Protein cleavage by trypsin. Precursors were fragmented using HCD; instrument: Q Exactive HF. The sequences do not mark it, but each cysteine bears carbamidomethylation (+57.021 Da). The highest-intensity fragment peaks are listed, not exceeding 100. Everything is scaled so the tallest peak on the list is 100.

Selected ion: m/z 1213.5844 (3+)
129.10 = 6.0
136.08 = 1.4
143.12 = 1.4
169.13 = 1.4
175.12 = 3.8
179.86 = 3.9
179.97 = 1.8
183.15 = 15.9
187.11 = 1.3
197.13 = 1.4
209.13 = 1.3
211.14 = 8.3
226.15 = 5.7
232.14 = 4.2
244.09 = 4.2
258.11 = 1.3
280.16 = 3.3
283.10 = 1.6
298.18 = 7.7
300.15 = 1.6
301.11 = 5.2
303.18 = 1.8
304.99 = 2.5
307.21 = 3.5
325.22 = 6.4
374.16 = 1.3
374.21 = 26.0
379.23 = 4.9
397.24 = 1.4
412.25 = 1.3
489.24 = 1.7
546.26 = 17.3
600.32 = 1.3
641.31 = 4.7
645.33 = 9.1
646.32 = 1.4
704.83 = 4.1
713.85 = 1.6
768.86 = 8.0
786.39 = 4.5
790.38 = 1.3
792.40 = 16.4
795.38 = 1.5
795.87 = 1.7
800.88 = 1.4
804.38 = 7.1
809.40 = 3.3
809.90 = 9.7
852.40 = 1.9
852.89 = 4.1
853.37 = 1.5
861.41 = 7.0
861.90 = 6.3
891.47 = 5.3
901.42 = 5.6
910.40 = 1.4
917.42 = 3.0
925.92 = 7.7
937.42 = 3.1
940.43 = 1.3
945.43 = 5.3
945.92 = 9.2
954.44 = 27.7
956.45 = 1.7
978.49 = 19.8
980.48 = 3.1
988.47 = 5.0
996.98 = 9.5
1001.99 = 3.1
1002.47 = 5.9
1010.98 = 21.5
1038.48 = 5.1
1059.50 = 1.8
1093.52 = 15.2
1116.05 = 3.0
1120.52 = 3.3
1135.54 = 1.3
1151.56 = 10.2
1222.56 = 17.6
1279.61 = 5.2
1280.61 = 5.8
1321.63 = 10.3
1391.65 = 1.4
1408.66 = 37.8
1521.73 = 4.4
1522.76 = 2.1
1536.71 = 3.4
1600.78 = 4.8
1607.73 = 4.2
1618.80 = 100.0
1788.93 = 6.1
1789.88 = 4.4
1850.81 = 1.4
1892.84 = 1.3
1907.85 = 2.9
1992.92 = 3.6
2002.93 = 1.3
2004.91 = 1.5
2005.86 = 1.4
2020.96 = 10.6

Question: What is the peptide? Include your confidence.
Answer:
1) KPVSGMWDHLQEQANEGIPISVEDSVFVGDAAGR (99%)

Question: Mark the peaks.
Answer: [(1618.80, "y16"), (1408.66, "b12"), (954.44, "b17++"), (374.21, "y4"), (1010.98, "b18++"), (978.49, "y10"), (1222.56, "y12"), (546.26, "y6"), (792.40, "y8"), (183.15, "int(IP-CO)"), (1093.52, "y11"), (2020.96, "b18"), (1321.63, "y13"), (1151.56, "b10"), (809.90, "y16++"), (945.92, "b17-NH3++"), (645.33, "y7"), (211.14, "int(IP)"), (768.86, "b13++"), (925.92, "b16++"), (298.18, "int(PIS)"), (804.38, "b14++"), (861.41, "b15++"), (325.22, "b3"), (1788.93, "y18"), (1002.47, "b18-NH3++"), (1280.61, "b11 isotope"), (226.15, "b2"), (901.42, "b8"), (891.47, "y9"), (945.43, "b17-H2O++"), (1279.61, "b11"), (301.11, "int(NEG)"), (1038.48, "b9"), (1600.78, "y16-H2O"), (641.31, "int(PISVED)"), (786.39, "b7"), (1521.73, "y15"), (244.09, "int(NE)"), (232.14, "y2"), (704.83, "b12++"), (852.89, "b15-NH3++"), (175.12, "y1"), (307.21, "b3-H2O"), (1536.71, "b13"), (280.16, "int(PIS-H2O)"), (1116.05, "b20++"), (917.42, "b16-NH3++"), (1907.85, "b17"), (852.40, "b15-H2O++"), (1059.50, "b19++"), (303.18, "y3"), (795.87, "b14-NH3++"), (489.24, "y5"), (300.15, "int(EGI)"), (795.38, "b14-H2O++"), (197.13, "int(PV)"), (1391.65, "b12-NH3"), (397.24, "int(PISV)"), (169.13, "int(PV-CO)"), (600.32, "b6"), (412.25, "b4"), (2002.93, "b18-H2O"), (258.11, "int(QE)"), (209.13, "b2-NH3"), (187.11, "int(VS)")]

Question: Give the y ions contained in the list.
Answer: y1, y2, y3, y4, y5, y6, y7, y8, y9, y10, y11, y12, y13, y15, y16 and y18.

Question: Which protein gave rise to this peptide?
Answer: Bifunctional polynucleotide phosphatase/kinase (Pnkp, Q9JLV6), residues 259 to 292.

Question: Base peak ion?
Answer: That peak, m/z 1618.80, is y16: the last 16 residues (PISVEDSVFVGDAAGR), charge 1+.